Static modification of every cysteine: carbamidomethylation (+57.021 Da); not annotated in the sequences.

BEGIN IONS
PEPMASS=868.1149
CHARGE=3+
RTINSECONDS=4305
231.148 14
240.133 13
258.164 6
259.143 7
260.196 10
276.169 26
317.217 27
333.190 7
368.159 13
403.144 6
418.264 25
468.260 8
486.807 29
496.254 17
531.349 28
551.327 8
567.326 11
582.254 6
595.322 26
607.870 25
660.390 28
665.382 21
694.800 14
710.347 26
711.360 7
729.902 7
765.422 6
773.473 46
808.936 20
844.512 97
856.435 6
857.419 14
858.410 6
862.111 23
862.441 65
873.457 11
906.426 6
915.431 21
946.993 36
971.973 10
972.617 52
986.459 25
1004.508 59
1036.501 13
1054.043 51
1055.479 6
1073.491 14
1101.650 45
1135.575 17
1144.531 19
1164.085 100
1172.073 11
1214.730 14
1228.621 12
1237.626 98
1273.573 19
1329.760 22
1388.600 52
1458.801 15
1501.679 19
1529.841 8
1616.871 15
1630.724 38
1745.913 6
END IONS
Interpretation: KFGYVDFESAEDLEKALELTGLK (prob. 99%)
Modifications: none
Monoisotopic mass: 2601.3214 Da
Precursor mass error: +0.6 ppm
Explained intensity: 93%
Cleavages seen: 22 of 22
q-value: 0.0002
Protein: Nucleolin (NCL, P19338)
Residues whose order the peaks leave open: none
Peak annotations: 259.143 = b2-NH3; 260.196 = y2; 276.169 = b2; 317.217 = y3; 333.190 = b3; 368.159 = int. FGY; 403.144 = int. SAED; 418.264 = y4; 468.260 = a4; 486.807 = y9 2+; 496.254 = b4; 531.349 = y5; 551.327 = y10 2+; 567.326 = a5; 595.322 = b5; 607.870 = y11 2+; 660.390 = y6; 665.382 = y12 2+; 694.800 = b12 2+; 710.347 = b6; 729.902 = y13 2+; 765.422 = y14 2+; 773.473 = y7; 808.936 = y15 2+; 844.512 = y8; 857.419 = b7; 862.111 = parent-H2O 3+; 862.441 = parent-NH3 3+; 873.457 = y16 2+; 906.426 = b16-H2O 2+; 915.431 = b16 2+; 946.993 = y17 2+; 971.973 = b17 2+; 986.459 = b8; 1004.508 = y18 2+; 1036.501 = b18 2+; 1054.043 = y19 2+; 1055.479 = b9-H2O; 1073.491 = b9; 1101.650 = y10; 1135.575 = y20 2+; 1144.531 = b10; 1164.085 = y21 2+; 1172.073 = b21 2+; 1214.730 = y11; 1228.621 = b22 2+; 1237.626 = y22 2+; 1273.573 = b11; 1329.760 = y12; 1388.600 = b12; 1458.801 = y13; 1501.679 = b13; 1529.841 = y14; 1616.871 = y15; 1630.724 = b14; 1745.913 = y16

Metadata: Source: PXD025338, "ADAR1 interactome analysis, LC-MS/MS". In terms of species, the sample is from Homo sapiens. Sample conditions: strain: HEK-293T; material: cells. The digest was prepared with trypsin. Tandem mass spectra were obtained on Q Exactive by means of HCD fragmentation.